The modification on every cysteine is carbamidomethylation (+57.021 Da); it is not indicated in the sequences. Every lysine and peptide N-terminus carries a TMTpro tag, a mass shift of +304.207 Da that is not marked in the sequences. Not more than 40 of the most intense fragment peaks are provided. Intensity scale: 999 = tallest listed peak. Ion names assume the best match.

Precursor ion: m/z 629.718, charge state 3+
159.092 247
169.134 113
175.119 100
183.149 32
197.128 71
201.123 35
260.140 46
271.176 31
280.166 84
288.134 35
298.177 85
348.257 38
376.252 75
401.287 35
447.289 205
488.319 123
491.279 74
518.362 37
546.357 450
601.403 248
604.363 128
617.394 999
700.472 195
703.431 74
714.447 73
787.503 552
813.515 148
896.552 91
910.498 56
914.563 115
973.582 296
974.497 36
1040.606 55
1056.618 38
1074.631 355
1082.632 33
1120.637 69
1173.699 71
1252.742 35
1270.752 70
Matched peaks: {"159.092": "imm. W", "169.134": "internal PV-CO", "175.119": "y1", "197.128": "internal PV", "201.123": "internal VT", "260.140": "internal TW-CO", "271.176": "y2-NH3", "280.166": "internal PVT-H2O", "288.134": "internal TW", "298.177": "internal PVT", "348.257": "a1", "376.252": "b1", "401.287": "y3", "447.289": "b2", "488.319": "y4", "518.362": "a3", "546.357": "b3", "601.403": "y5", "617.394": "b4", "700.472": "y6", "714.447": "b5", "787.503": "y7", "813.515": "b6", "896.552": "b7-H2O", "914.563": "b7", "973.582": "y8", "1056.618": "y9-H2O", "1074.631": "y9", "1082.632": "b8-H2O", "1173.699": "y10", "1252.742": "y11-H2O", "1270.752": "y11"}
Proposed peptide: AAVAPVTWSVISLLR
Match probability: 99%
Modified residues: only the fixed ones; Formula: C82[13C]7H148N20[15N]2O22; Theoretical neutral mass: 1886.1314 Da; Protein's organism: Rattus norvegicus; Stretches of unproven order: none

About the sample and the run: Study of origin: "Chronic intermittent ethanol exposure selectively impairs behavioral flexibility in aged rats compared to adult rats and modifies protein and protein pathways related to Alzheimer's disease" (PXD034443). The analysed material came from Rattus norvegicus. Conditions of this sample: material: hippocampus; time: aged (70 weeks old at start); tmt mix: ethanol gavage and water gavage rats; fraction: 4. Digested with trypsin. Measurements were performed with Q Exactive HF as the instrument.